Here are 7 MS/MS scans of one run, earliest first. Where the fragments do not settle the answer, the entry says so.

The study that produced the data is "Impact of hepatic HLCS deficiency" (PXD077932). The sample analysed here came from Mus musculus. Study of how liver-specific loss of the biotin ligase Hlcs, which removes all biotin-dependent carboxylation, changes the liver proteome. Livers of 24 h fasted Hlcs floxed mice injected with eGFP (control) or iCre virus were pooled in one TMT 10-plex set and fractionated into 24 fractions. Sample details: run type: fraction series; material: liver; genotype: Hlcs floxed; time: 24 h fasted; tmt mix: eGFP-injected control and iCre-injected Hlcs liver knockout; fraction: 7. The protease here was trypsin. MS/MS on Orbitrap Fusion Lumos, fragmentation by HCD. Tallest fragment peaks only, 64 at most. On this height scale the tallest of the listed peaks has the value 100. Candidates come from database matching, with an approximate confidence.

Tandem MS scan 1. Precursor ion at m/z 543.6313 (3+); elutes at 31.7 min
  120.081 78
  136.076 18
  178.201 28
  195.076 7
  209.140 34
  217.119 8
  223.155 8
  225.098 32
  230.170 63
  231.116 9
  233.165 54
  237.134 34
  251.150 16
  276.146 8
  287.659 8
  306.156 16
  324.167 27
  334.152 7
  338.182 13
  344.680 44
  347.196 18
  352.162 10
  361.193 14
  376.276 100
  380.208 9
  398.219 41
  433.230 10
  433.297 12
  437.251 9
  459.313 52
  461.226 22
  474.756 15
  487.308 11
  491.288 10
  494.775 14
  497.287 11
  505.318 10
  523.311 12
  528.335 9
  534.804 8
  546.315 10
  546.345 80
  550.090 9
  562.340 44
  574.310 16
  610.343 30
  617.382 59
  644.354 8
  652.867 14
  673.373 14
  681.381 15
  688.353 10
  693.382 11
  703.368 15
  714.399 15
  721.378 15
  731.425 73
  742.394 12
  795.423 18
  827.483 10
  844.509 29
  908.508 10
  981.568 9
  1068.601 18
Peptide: FIHVSHLNASM(ox)K(tmt) (prob. 0.99)
Modifications: oxidation on M11 and a TMT 6/10/11-plex tag on K12; Formula: C70[13C]4H118N19[15N]O19S; Precursor neutral mass: 1627.872 Da
Fragment ions:
  120.081 78 immonium F
  136.076 18 ?
  178.201 28 ?
  195.076 7 ?
  209.140 34 ?
  217.119 8 ?
  223.155 8 ?
  225.098 32 ?
  230.170 63 tag ion
  231.116 9 ?
  233.165 54 a2
  237.134 34 ?
  251.150 16 ?
  276.146 8 ?
  287.659 8 ?
  306.156 16 internal HVS-H2O
  324.167 27 internal HVS
  334.152 7 ?
  338.182 13 internal SHL
  344.680 44 ?
  347.196 18 ?
  352.162 10 ?
  361.193 14 b6 2+
  376.276 100 y1
  380.208 9 b3-H2O
  398.219 41 b3
  433.230 10 ?
  433.297 12 ?
  437.251 9 internal IHVS
  459.313 52 y2-CH4SO
  461.226 22 internal HVSH
  474.756 15 b8 2+
  487.308 11 ?
  491.288 10 ?
  494.775 14 ?
  497.287 11 b4
  505.318 10 ?
  523.311 12 y2
  528.335 9 ?
  534.804 8 ?
  546.315 10 ?
  546.345 80 y3-CH4SO
  550.090 9 ?
  562.340 44 ?
  574.310 16 ?
  610.343 30 y3
  617.382 59 y4-CH4SO
  644.354 8 ?
  652.867 14 ?
  673.373 14 ?
  681.381 15 y4
  688.353 10 ?
  693.382 11 a6
  703.368 15 b6-H2O
  714.399 15 ?
  721.378 15 b6
  731.425 73 y5-CH4SO
  742.394 12 ?
  795.423 18 y5
  827.483 10 ?
  844.509 29 y6-CH4SO
  908.508 10 y6
  981.568 9 y7-CH4SO
  1068.601 18 y8-CH4SO

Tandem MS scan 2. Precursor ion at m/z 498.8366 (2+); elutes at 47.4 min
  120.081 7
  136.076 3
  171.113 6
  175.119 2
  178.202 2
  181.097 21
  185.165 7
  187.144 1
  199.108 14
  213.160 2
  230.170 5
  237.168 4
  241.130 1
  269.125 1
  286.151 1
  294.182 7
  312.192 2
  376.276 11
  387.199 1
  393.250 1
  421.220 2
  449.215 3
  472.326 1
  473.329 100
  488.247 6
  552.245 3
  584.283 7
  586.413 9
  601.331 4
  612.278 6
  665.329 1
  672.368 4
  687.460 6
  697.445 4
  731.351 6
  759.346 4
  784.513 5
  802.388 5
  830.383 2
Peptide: VLPTIPK(tmt) (prob. 0.99)
Modifications: a TMT 6/10/11-plex tag on K7; Formula: C45[13C]4H86N9[15N]O11; Precursor neutral mass: 995.659 Da
Fragment ions:
  120.081 7 ?
  136.076 3 ?
  171.113 6 internal PT-CO
  175.119 2 ?
  178.202 2 ?
  181.097 21 internal PT-H2O
  185.165 7 a2
  187.144 1 ?
  199.108 14 internal PT
  213.160 2 b2
  230.170 5 tag ion
  237.168 4 ?
  241.130 1 ?
  269.125 1 ?
  286.151 1 ?
  294.182 7 internal LPT-H2O
  312.192 2 internal LPT
  376.276 11 y1
  387.199 1 ?
  393.250 1 b4-H2O
  421.220 2 ?
  449.215 3 ?
  472.326 1 ?
  473.329 100 y2
  488.247 6 ?
  552.245 3 ?
  584.283 7 ?
  586.413 9 y3
  601.331 4 ?
  612.278 6 ?
  665.329 1 ?
  672.368 4 ?
  687.460 6 y4
  697.445 4 ?
  731.351 6 ?
  759.346 4 ?
  784.513 5 y5
  802.388 5 ?
  830.383 2 ?

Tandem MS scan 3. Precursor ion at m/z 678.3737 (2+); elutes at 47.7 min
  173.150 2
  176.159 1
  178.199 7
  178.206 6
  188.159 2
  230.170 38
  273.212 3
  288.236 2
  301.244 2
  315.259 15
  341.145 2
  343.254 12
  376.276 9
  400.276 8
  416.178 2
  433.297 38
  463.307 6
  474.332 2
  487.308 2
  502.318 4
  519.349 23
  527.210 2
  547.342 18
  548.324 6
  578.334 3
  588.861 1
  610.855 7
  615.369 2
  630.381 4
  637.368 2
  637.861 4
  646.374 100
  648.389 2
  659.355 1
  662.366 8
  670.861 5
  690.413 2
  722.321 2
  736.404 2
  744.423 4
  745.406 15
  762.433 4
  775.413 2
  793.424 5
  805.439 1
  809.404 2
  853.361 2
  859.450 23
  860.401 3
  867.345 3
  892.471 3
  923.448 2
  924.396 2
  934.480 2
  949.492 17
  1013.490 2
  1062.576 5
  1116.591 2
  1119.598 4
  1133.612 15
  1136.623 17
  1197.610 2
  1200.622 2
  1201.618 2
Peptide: (tmt)-IGFM(ox)NN(deam)GK(tmt) (prob. 0.99)
Modifications: a TMT 6/10/11-plex tag on the N-terminus, oxidation on M4, deamidation on N6 and a TMT 6/10/11-plex tag on K8; Formula: C54[13C]8H100N12[15N]2O17S; Precursor neutral mass: 1354.733 Da
Fragment ions:
  173.150 2 ?
  176.159 1 ?
  178.199 7 ?
  178.206 6 ?
  188.159 2 ?
  230.170 38 tag ion
  273.212 3 ?
  288.236 2 ?
  301.244 2 ?
  315.259 15 a1
  341.145 2 ?
  343.254 12 b1
  376.276 9 y1
  400.276 8 b2
  416.178 2 ?
  433.297 38 y2
  463.307 6 ?
  474.332 2 ?
  487.308 2 ?
  502.318 4 ?
  519.349 23 a3
  527.210 2 ?
  547.342 18 b3
  548.324 6 y3
  578.334 3 ?
  588.861 1 ?
  610.855 7 ?
  615.369 2 ?
  630.381 4 b4-CH4SO
  637.368 2 ?
  637.861 4 ?
  646.374 100 p-CH4SO 2+
  648.389 2 ?
  659.355 1 ?
  662.366 8 y4
  670.861 5 ?
  690.413 2 ?
  722.321 2 ?
  736.404 2 ?
  744.423 4 b5-CH4SO
  745.406 15 y5-CH4SO
  762.433 4 ?
  775.413 2 ?
  793.424 5 ?
  805.439 1 ?
  809.404 2 y5
  853.361 2 ?
  859.450 23 b6-CH4SO
  860.401 3 ?
  867.345 3 ?
  892.471 3 y6-CH4SO
  923.448 2 b6
  924.396 2 ?
  934.480 2 ?
  949.492 17 y7-CH4SO
  1013.490 2 y7
  1062.576 5 ?
  1116.591 2 ?
  1119.598 4 ?
  1133.612 15 ?
  1136.623 17 ?
  1197.610 2 ?
  1200.622 2 ?
  1201.618 2 ?

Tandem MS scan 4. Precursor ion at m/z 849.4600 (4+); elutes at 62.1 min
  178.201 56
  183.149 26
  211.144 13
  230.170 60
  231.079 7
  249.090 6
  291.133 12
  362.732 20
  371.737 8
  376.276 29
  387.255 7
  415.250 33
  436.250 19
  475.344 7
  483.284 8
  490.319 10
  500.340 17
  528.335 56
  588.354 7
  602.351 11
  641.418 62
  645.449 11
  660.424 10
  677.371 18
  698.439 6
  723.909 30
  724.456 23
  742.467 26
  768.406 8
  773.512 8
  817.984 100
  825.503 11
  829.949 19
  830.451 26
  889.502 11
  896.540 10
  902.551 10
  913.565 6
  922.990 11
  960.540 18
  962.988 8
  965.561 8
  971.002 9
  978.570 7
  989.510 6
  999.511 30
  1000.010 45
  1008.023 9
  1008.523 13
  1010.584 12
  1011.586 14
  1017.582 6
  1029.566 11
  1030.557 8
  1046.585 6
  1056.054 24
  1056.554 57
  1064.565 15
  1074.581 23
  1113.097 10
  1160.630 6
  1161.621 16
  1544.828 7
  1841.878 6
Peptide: no confident match
Precursor neutral mass: 3393.811 Da

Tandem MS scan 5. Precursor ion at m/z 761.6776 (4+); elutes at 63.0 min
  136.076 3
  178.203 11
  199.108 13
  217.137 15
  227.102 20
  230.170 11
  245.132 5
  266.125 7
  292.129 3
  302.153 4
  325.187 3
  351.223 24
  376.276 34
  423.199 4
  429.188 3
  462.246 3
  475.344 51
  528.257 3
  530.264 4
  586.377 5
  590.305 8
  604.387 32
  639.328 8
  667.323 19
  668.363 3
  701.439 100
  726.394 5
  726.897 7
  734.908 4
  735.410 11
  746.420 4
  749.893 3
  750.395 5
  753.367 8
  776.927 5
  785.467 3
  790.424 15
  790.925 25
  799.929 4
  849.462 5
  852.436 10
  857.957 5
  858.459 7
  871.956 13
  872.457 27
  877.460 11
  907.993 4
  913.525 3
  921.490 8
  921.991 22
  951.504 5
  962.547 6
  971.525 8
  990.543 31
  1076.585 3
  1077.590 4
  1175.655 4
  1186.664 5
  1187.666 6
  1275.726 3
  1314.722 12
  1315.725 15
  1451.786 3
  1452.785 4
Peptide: MIGLDHPLIPVQHQYVVTSTIPEVK(tmt) (prob. 0.99)
Modifications: a TMT 6/10/11-plex tag on K25; Formula: C137[13C]4H228N33[15N]O38S; Precursor neutral mass: 3042.681 Da
Fragment ions:
  136.076 3 immonium Y
  178.203 11 ?
  199.108 13 internal PE-CO
  217.137 15 a2
  227.102 20 internal PE
  230.170 11 tag ion
  245.132 5 b2
  266.125 7 internal QH
  292.129 3 internal QY
  302.153 4 b3
  325.187 3 internal PVQ
  351.223 24 y4 2+
  376.276 34 y1
  423.199 4 internal GLDH
  429.188 3 internal HQY
  462.246 3 internal PVQH
  475.344 51 y2
  528.257 3 internal HQYV
  530.264 4 b5
  586.377 5 y3-H2O
  590.305 8 internal PVQHQ
  604.387 32 y3
  639.328 8 a6
  667.323 19 b6
  668.363 3 ?
  701.439 100 y4
  726.394 5 b13 2+
  726.897 7 b13 2+ M+1
  734.908 4 ?
  735.410 11 ?
  746.420 4 ?
  749.893 3 ?
  750.395 5 ?
  753.367 8 internal PVQHQY
  776.927 5 ?
  785.467 3 ?
  790.424 15 b14 2+
  790.925 25 b14 2+ M+1
  799.929 4 ?
  849.462 5 a8
  852.436 10 ?
  857.957 5 ?
  858.459 7 ?
  871.956 13 b15 2+
  872.457 27 ?
  877.460 11 b8
  907.993 4 ?
  913.525 3 ?
  921.490 8 b16 2+
  921.991 22 ?
  951.504 5 ?
  962.547 6 a9
  971.525 8 ?
  990.543 31 b9
  1076.585 3 ?
  1077.590 4 ?
  1175.655 4 ?
  1186.664 5 b11
  1187.666 6 b11 M+1
  1275.726 3 ?
  1314.722 12 b12
  1315.725 15 b12 M+1
  1451.786 3 b13
  1452.785 4 b13 M+1

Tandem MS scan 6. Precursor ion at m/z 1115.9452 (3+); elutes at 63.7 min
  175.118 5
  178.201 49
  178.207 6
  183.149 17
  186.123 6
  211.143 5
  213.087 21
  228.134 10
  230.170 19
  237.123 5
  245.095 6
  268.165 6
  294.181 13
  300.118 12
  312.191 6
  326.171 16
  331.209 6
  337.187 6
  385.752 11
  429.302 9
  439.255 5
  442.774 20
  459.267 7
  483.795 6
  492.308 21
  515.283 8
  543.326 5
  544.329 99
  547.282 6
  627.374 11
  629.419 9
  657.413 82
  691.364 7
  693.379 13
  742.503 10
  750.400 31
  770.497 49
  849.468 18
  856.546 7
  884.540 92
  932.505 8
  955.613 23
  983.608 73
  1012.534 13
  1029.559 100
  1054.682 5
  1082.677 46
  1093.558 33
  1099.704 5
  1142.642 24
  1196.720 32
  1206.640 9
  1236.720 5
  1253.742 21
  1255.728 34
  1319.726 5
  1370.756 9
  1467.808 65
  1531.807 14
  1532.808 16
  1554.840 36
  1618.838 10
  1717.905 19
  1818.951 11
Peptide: K(tmt)ADIINVVNGPITYSPDILPM(ox)VGPHQGVR (prob. 0.95)
Modifications: a TMT 6/10/11-plex tag on K1 and oxidation on M21; Formula: C147[13C]4H246N39[15N]O43S; Precursor neutral mass: 3344.814 Da
Fragment ions:
  175.118 5 y1
  178.201 49 ?
  178.207 6 ?
  183.149 17 internal PI-CO
  186.123 6 ?
  211.143 5 internal PI
  213.087 21 internal PD
  228.134 10 internal IN
  230.170 19 tag ion
  237.123 5 ?
  245.095 6 internal PM(ox)
  268.165 6 internal GPI
  294.181 13 internal PIT-H2O
  300.118 12 internal SPD
  312.191 6 internal PIT
  326.171 16 internal PDI
  331.209 6 y3
  337.187 6 ?
  385.752 11 b5 2+
  429.302 9 b2
  439.255 5 internal PDIL
  442.774 20 b6 2+
  459.267 7 y4
  483.795 6 b7-NH3 2+
  492.308 21 b7 2+
  515.283 8 y10-CH4SO 2+
  543.326 5 ?
  544.329 99 b3
  547.282 6 y10 2+
  627.374 11 b10 2+
  629.419 9 a4
  657.413 82 b4
  691.364 7 ?
  693.379 13 y6
  742.503 10 a5
  750.400 31 y7
  770.497 49 b5
  849.468 18 y8
  856.546 7 a6
  884.540 92 b6
  932.505 8 y9-CH4SO
  955.613 23 a7
  983.608 73 b7
  1012.534 13 ?
  1029.559 100 y10-CH4SO
  1054.682 5 a8
  1082.677 46 b8
  1093.558 33 y10
  1099.704 5 ?
  1142.642 24 y11-CH4SO
  1196.720 32 b9
  1206.640 9 y11
  1236.720 5 b10-NH3
  1253.742 21 b10
  1255.728 34 y12-CH4SO
  1319.726 5 y12
  1370.756 9 y13-CH4SO
  1467.808 65 y14-CH4SO
  1531.807 14 y14
  1532.808 16 y14 M+1
  1554.840 36 y15-CH4SO
  1618.838 10 y15
  1717.905 19 y16-CH4SO
  1818.951 11 y17-CH4SO

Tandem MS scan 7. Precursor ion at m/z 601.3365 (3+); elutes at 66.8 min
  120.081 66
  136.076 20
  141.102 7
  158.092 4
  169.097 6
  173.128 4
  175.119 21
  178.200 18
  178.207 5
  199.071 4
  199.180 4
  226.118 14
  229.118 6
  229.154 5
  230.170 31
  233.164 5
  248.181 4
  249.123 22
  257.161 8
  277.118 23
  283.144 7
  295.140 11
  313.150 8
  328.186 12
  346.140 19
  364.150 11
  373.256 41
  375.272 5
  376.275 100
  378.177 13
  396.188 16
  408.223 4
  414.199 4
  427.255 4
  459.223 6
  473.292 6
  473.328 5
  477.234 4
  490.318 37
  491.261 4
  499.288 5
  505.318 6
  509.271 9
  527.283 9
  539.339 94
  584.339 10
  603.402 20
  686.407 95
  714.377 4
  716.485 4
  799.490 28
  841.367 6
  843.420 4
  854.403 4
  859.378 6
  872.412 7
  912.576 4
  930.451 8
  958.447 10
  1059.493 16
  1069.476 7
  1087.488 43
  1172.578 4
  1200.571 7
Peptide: FESLPAGSTLIFYK(tmt) (prob. 0.99)
Modifications: a TMT 6/10/11-plex tag on K14; Formula: C84[13C]4H133N16[15N]O23; Precursor neutral mass: 1800.988 Da
Fragment ions:
  120.081 66 immonium F
  136.076 20 immonium Y
  141.102 7 internal PA-CO
  158.092 4 ?
  169.097 6 internal PA
  173.128 4 ?
  175.119 21 ?
  178.200 18 ?
  178.207 5 ?
  199.071 4 ?
  199.180 4 ?
  226.118 14 internal PAG
  229.118 6 ?
  229.154 5 ?
  230.170 31 tag ion
  233.164 5 ?
  248.181 4 ?
  249.123 22 a2
  257.161 8 ?
  277.118 23 b2
  283.144 7 ?
  295.140 11 ?
  313.150 8 internal PAGS
  328.186 12 ?
  346.140 19 b3-H2O
  364.150 11 b3
  373.256 41 ?
  375.272 5 ?
  376.275 100 y1
  378.177 13 ?
  396.188 16 ?
  408.223 4 ?
  414.199 4 internal PAGST
  427.255 4 ?
  459.223 6 b4-H2O
  473.292 6 ?
  473.328 5 ?
  477.234 4 b4
  490.318 37 ?
  491.261 4 ?
  499.288 5 ?
  505.318 6 ?
  509.271 9 ?
  527.283 9 internal PAGSTL
  539.339 94 y2
  584.339 10 ?
  603.402 20 ?
  686.407 95 y3
  714.377 4 ?
  716.485 4 ?
  799.490 28 y4
  841.367 6 ?
  843.420 4 ?
  854.403 4 ?
  859.378 6 ?
  872.412 7 b9-H2O
  912.576 4 y5
  930.451 8 ?
  958.447 10 ?
  1059.493 16 ?
  1069.476 7 ?
  1087.488 43 ?
  1172.578 4 ?
  1200.571 7 ?